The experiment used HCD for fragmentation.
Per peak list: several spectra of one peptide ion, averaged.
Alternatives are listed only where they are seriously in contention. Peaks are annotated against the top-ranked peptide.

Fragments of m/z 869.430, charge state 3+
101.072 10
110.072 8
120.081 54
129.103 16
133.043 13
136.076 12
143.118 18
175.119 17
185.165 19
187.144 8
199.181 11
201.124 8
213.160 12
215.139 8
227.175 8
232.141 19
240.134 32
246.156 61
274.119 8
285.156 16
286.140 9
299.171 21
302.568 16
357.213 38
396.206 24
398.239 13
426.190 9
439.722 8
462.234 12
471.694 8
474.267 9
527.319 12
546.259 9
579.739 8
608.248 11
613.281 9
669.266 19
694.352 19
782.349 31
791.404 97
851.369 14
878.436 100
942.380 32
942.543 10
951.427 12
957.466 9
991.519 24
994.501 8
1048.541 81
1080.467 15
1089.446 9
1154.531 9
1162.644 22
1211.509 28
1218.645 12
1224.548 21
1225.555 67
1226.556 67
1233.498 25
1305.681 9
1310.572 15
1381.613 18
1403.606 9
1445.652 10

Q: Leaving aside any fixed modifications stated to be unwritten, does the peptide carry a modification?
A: Modified: yes (carbamidomethylation on C7 and carbamidomethylation on C11).

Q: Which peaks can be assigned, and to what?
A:
| m/z | ion |
|---|---|
| 175.12 | y1 |
| 246.16 | y2 |
| 474.27 | y4 |
| 694.35 | y6 |
| 791.40 | y7 |
| 396.21 | y7^2+ |
| 878.44 | y8 |
| 439.72 | y8^2+ |
| 991.52 | y9 |
| 1048.54 | y10 |
| 1218.65 | y12 |
| 1305.68 | y13 |
| 213.16 | b2 |
| 994.50 | b10 |
| 1154.53 | b11 |
| 1445.65 | b14 |
| 185.17 | a2 |
| 201.12 | int(IS) |
| 274.12 | int(LC(cam)) |
| 546.26 | int(PGYLD) |
| 120.08 | immonium F |
| 133.04 | immonium C(cam) |
| 136.08 | immonium Y |

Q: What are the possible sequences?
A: LVPPGAC(cam)GELC(cam)FSGLGISPGYLDAR
Probability correct: 0.99

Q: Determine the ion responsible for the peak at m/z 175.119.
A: That's y1 at m/z 175.119, in other words the last residue (R), charge 1+.

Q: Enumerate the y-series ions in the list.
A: y1, y2, y4, y6, y7, y8, y9, y10, y12 and y13.

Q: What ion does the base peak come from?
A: m/z 878.436, ion y8, the last 8 residues (SPGYLDAR), charge 1+.

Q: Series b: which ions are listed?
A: b2, b10, b11 and b14.